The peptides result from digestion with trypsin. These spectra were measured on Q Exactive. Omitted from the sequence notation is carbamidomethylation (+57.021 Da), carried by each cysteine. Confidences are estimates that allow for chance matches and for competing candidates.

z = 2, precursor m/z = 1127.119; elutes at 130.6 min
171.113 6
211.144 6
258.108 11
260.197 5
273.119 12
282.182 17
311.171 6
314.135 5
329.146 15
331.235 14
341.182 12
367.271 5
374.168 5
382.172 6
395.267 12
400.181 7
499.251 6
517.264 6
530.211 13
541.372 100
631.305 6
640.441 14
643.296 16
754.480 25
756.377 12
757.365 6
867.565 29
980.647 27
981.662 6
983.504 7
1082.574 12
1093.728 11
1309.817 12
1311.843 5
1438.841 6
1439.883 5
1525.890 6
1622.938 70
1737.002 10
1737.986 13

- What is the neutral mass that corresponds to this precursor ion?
  Computed: 2252.223 Da. Method: (m/z − 1.00728) × 2.

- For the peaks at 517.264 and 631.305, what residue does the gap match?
  The match is asparagine (N): gap 114.041, residue mass 114.043.

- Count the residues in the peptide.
  Number of residues: 22.

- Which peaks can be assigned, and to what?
    260.197 y2
  331.235 y3
  541.372 y5
  640.441 y6
  754.480 y7
  867.565 y8
  980.647 y9
  1093.728 y10
  1309.817 y12
  1438.841 y13
  1525.890 y14
  1622.938 y15
  1737.002 y16
  171.113 b2
  517.264 b6
  631.305 b7
  341.182 b4-H2O
  499.251 b6-H2O
  211.144 PL internal
  273.119 SAN internal
  282.182 PLA internal
  311.171 NVP internal
  314.135 PSE internal
  374.168 TSAN internal
  395.267 PLAL internal
  530.211 PSESE internal
  643.296 PSESEI internal

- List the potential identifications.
  1) AVSTSANPSESEIIINVPLALK, 0.99

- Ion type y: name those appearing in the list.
  y2, y3, y5, y6, y7, y8, y9, y10, y12, y13, y14, y15 and y16.